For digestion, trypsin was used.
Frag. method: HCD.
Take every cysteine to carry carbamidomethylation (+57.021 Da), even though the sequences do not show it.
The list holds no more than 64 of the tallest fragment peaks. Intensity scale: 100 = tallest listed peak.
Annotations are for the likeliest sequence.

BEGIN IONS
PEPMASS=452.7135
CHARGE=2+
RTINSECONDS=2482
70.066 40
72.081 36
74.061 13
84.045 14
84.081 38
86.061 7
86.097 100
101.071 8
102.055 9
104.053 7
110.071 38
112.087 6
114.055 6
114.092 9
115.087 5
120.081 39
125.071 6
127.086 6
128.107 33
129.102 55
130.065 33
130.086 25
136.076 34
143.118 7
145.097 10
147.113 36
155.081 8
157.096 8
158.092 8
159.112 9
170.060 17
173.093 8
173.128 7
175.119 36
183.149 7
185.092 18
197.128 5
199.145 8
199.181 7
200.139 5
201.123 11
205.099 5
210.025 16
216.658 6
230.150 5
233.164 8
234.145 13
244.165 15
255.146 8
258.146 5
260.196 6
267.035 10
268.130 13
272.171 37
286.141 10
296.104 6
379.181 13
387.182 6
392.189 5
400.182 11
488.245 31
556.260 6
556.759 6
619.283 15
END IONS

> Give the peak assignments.
ion	m/z
y_1 +R	175.119
y_2 +P	272.171
y_4 +SE	488.245
y_5 +M	619.283
b_1 +(ac)-A	114.055
b_2 +A	185.092
b_3 +T	286.141
y_1-17	158.092
y_2-17	255.146
y_7-18^2+	387.182
b_3-18	268.130
a_1	86.061
a_2	157.096
a_3	258.146
imm(P)	70.066
imm(T)	74.061
imm(E-18)	84.045
imm(E)	102.055
imm(M)	104.053
imm(R-17)	112.087

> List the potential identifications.
1) (ac)-AATMSEPR [99%]

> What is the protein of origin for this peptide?
Pyrroline-5-carboxylate reductase 3 (Pycr3, Q9DCC4), residues 2 to 9.

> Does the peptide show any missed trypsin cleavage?
Missed sites: 0.

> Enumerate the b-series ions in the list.
b1, b2 and b3.